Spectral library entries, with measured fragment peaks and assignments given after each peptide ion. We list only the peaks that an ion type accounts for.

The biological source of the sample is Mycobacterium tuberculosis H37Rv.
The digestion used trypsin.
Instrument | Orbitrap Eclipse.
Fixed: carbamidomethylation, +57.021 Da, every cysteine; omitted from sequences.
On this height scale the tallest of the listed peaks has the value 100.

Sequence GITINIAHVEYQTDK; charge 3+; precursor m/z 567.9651
<pre>
110.071 7 H immonium
129.102 5 y1-H2O
130.086 4 y1-NH3
136.075 3 Y immonium
143.118 100 a2
147.113 8 y1
171.113 14 b2
187.144 47 int. IT-CO
200.139 14 int. IN-CO
209.104 5 int. AH
215.139 10 int. IT
228.134 15 int. IN
254.150 9 b3-H2O
262.140 8 y2
272.161 11 b3
299.171 4 int. NIA
329.183 24 int. TIN
341.219 4 int. INI
363.188 12 y3
367.234 3 b4-H2O
436.233 5 int. NIAH
442.267 5 int. ITIN
473.235 2 y4-H2O
491.247 4 y4
510.244 20 y8++
545.763 20 y9++
561.962 8 precursor-H2O+++
562.295 10 precursor-NH3+++
602.305 9 y10++
650.814 11 y11-NH3++
654.311 14 y5
659.326 63 y11++
715.868 22 y12++
757.390 4 y13-H2O++
757.885 6 y13-NH3++
766.392 62 y13++
783.352 26 y6
882.420 30 y7
1019.478 37 y8
1072.505 3 y9-H2O
1090.515 40 y9
1203.594 8 y10
1317.641 11 y11
</pre>
Probability correct: 99%

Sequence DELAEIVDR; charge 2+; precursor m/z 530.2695
<pre>
175.119 92 y1
217.081 38 a2
245.077 65 b2
358.161 20 b3
389.216 12 y3
502.298 28 y4
631.342 50 y5
702.378 100 y6
</pre>
Probability correct: 99%

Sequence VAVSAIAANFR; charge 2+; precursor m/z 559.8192
<pre>
120.081 10 F immonium
143.118 21 a2
158.092 13 y1-NH3
171.113 29 b2
175.119 22 y1
507.269 18 y4
578.306 67 y5
691.388 46 y6
762.426 23 y7
849.459 100 y8
948.525 31 y9
1019.562 14 y10
</pre>
Probability correct: 99%

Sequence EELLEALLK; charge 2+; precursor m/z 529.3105
<pre>
129.101 6 y1-H2O
130.086 7 y1-NH3
147.112 14 y1
157.133 2 int. AL-CO
183.077 2 int. EA-H2O
185.128 2 int. AL
199.180 16 int. LL-CO
201.086 4 int. EA
215.140 3 int. EL-CO
227.175 11 int. LL
231.097 32 a2
241.082 25 b2-H2O
242.186 4 y2-H2O
243.133 10 int. EL
259.092 28 b2
260.196 25 y2
296.162 3 int. LEA-H2O
298.212 2 int. ALL
314.171 27 int. LEA
343.726 4 y6++
354.166 23 b3-H2O
356.218 6 int. ELL
372.176 5 b3
373.281 12 y3
400.269 4 y7++
427.256 23 int. LLEA
444.318 42 y4
467.250 9 b4-H2O
555.351 14 y5-H2O
573.362 100 y5
596.295 6 b5-H2O
667.331 6 b6-H2O
686.446 90 y6
799.530 57 y7
910.560 2 y8-H2O
928.573 4 y8
</pre>
Probability correct: 99%